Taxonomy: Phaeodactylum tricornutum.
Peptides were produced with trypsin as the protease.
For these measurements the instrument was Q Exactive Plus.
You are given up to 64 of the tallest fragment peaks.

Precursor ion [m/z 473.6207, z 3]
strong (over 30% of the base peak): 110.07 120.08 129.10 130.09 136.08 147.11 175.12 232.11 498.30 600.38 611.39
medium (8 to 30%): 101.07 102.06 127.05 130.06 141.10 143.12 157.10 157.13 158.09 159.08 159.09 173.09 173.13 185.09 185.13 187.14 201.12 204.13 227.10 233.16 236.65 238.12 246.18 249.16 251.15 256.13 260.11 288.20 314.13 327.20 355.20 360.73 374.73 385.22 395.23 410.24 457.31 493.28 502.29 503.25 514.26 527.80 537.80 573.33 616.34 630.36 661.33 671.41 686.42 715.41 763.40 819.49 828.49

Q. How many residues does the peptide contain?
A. The peptide has 13 residues.

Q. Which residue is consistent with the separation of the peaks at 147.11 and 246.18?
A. The residue matching the gap of 99.07 is valine (V), residue mass 99.07.

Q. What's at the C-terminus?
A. K, lysine.

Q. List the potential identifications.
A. {"RLIDLHAPSAVVK": "99%"}

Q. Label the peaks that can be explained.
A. 110.07: imm. H, 129.10: y1-H2O, 130.09: y1-NH3, 147.11: y1, 173.13: y3(2+), 238.12: internal APS-H2O, 246.18: y2, 256.13: internal APS, 327.20: y7-H2O(2+), 355.20: internal PSAV, 374.73: b6(2+), 410.24: b7(2+), 493.28: b9-H2O(2+), 498.30: b4, 502.29: b9(2+), 537.80: b10(2+), 600.38: y6, 611.39: b5, 671.41: y7, 819.49: b7

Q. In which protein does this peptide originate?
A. Small ribosomal subunit protein uS10 domain-containing protein (PTTT1_LOCUS33164, A0A8J9X5R5), residues 89 to 101.

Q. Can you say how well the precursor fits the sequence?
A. The calculated m/z comes out at 473.6208, for an error of -0.2 ppm.

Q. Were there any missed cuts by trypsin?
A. 1 missed, following R1.